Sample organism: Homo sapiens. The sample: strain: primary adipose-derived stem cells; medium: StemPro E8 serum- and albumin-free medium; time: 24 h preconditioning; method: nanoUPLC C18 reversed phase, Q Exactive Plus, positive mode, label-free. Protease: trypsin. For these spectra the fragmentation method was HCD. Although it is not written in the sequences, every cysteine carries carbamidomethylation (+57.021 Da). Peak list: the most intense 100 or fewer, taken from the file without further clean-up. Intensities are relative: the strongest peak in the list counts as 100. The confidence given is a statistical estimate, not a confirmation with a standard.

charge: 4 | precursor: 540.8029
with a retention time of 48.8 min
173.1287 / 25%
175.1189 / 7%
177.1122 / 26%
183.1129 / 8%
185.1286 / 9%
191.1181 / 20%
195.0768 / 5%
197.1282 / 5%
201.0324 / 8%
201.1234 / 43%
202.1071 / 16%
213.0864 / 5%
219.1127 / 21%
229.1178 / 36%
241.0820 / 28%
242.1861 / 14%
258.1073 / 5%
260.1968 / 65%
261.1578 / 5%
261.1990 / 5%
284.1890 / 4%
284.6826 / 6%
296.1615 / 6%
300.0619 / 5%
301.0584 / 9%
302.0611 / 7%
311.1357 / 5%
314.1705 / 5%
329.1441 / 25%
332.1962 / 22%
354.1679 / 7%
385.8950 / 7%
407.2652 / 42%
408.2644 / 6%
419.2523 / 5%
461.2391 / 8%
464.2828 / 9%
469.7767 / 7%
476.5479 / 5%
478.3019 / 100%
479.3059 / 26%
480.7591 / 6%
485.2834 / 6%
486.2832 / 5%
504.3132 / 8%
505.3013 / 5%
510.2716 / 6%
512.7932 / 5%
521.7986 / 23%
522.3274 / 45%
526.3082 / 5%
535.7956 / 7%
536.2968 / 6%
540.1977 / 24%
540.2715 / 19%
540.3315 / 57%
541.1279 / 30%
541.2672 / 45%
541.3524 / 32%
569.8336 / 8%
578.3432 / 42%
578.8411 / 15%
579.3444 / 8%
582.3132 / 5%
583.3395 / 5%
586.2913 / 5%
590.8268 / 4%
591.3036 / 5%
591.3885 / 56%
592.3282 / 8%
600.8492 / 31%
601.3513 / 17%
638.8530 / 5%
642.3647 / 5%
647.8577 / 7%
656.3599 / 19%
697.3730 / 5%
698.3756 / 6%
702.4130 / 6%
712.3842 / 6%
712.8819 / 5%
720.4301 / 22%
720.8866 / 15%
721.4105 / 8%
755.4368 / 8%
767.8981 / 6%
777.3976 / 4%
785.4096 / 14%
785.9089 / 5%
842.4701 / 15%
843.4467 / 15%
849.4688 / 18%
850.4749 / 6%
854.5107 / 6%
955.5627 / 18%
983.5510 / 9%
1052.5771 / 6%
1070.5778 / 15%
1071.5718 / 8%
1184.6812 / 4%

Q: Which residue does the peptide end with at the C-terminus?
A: K, that is, lysine.

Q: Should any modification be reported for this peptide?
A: Nope.

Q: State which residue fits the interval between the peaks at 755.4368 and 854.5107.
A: gap=99.0739; residue=valine (V); residue mass=99.0684

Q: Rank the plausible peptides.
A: {"LDLERKVESLQEEIAFLK": "99%"}

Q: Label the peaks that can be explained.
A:
int(IA): 185.1286
int(AF-CO): 191.1181
a2: 201.1234
int(AF): 219.1127
b2: 229.1178
y2-H2O: 242.1861
int(QE): 258.1073
y2: 260.1968
int(FL): 261.1578
y2 13C: 261.1990
b5++: 314.1705
int(IAF): 332.1962
y3: 407.2652
y3 13C: 408.2644
int(EIAF): 461.2391
y4: 478.3019
y4 13C: 479.3059
y8-NH3++: 480.7591
b9++: 535.7956
b9++ 13C: 536.2968
b10-H2O++: 583.3395
y5: 591.3885
b10++: 592.3282
b11-NH3++: 647.8577
b11++: 656.3599
y6-H2O: 702.4130
b12-NH3++: 712.3842
b12-NH3++ 13C: 712.8819
y6: 720.4301
b12++: 720.8866
b6: 755.4368
b13++: 785.4096
b13++ 13C: 785.9089
y7: 849.4688
y7 13C: 850.4749
b7: 854.5107
b8: 983.5510
b9-H2O: 1052.5771
b9: 1070.5778
b9 13C: 1071.5718

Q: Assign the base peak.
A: m/z 478.3019 = y4; the last 4 residues (AFLK), charge 1+.